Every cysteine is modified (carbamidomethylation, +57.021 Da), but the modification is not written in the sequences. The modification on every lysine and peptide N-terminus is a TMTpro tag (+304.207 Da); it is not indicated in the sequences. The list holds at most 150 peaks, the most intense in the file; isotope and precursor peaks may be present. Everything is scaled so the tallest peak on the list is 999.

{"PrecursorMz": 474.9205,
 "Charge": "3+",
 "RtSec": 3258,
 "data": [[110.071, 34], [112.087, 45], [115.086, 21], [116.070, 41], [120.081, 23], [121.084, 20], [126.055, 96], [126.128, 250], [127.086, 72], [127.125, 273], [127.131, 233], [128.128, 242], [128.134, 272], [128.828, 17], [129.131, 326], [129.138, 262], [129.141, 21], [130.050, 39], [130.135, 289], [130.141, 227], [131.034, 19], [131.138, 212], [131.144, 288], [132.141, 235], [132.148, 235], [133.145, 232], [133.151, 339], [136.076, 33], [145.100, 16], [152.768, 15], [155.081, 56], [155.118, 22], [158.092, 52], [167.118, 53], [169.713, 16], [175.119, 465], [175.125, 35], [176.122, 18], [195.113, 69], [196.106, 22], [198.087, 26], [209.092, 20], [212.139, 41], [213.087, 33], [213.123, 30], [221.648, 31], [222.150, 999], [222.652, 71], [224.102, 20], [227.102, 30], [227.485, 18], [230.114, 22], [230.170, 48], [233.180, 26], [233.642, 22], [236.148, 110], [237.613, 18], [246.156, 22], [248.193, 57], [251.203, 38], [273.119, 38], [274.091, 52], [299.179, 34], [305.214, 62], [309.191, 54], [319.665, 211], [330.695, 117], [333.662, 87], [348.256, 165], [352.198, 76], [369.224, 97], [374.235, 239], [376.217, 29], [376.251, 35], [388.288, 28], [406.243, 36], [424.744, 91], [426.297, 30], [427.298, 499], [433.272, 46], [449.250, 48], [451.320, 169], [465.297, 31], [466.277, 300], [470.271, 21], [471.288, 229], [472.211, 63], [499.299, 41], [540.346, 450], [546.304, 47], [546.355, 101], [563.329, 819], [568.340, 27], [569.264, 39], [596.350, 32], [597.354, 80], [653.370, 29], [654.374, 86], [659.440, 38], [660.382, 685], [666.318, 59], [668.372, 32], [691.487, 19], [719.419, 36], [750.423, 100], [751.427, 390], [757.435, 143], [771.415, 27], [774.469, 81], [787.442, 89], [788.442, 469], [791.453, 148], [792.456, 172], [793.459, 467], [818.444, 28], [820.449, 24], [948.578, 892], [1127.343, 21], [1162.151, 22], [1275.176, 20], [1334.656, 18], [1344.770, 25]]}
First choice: S[Phospho]PPPPPPPPR
Estimated probability: 99%
Modifications: phosphorylation on S1 | Formula: C57[13C]7H101N14[15N]2O18P | Calculated monoisotopic mass: 1421.7393 Da | Intensity explained: 47% | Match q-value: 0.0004
Fragment annotation: y1 175.119; y3 369.224; y4 466.277; y4++ 233.642; y5 563.329; y6 660.382; y6++ 330.695; y7 757.435; b1 472.211; b2 569.264; b3 666.318; y1-NH3 158.092; y3-NH3 352.198; y4-NH3 449.250; y5-NH3 546.304; b2-H3PO4 471.288; b3-H3PO4 568.340; imm. R-NH3 112.087; tag ion 305.214; reporter ion 126.128; reporter ion 127.125; reporter ion 127.131; reporter ion 128.128; reporter ion 128.134; reporter ion 129.131; reporter ion 129.138; reporter ion 129.141; reporter ion 130.135; reporter ion 130.141; reporter ion 131.138; reporter ion 131.144; reporter ion 132.141; reporter ion 132.148; reporter ion 133.145; reporter ion 133.151; y1 isotope 176.122

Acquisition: Origin (species): Rattus norvegicus. Conditions of this sample: material: hippocampus; time: aged (70 weeks old at start); extract: phosphopeptide enrichment; tmt mix: ethanol gavage and water gavage rats; fraction: 4. Protein digestion was performed with trypsin. MS/MS acquired on Q Exactive HF.